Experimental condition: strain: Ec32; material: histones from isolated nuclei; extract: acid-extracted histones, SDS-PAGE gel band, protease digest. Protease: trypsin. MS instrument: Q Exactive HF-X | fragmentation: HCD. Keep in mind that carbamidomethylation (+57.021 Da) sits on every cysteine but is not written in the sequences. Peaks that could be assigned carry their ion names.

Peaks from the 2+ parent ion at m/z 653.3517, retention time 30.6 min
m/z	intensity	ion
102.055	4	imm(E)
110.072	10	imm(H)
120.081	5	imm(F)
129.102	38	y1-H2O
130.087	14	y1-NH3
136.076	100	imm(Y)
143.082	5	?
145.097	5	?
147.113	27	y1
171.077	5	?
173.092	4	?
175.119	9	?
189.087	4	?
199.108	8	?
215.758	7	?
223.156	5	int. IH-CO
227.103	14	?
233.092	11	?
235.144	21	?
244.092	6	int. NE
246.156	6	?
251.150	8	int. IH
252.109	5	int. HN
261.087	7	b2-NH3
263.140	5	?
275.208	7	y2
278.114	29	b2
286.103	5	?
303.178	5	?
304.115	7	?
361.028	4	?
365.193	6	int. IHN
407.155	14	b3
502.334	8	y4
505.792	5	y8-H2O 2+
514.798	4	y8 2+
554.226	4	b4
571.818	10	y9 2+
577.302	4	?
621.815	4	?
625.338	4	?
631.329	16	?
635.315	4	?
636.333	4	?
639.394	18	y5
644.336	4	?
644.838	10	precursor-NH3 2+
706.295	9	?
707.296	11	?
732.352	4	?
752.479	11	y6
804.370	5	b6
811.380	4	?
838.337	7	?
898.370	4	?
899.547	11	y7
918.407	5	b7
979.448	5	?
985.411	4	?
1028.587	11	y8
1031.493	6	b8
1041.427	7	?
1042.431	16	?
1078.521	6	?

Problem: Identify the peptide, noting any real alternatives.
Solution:
1) YNEFIHNLKK	firm

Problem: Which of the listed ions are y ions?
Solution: y1, y2, y4, y5, y6, y7, y8 and y9.

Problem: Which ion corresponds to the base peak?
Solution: The ion imm(Y) gives the peak at m/z 136.076; it corresponds to the immonium ion of tyrosine.

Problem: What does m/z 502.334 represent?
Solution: The annotation at m/z 502.334 is y4, which stands for the last 4 residues (NLKK), charge 1+.

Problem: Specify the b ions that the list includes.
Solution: b2, b3, b4, b6, b7 and b8.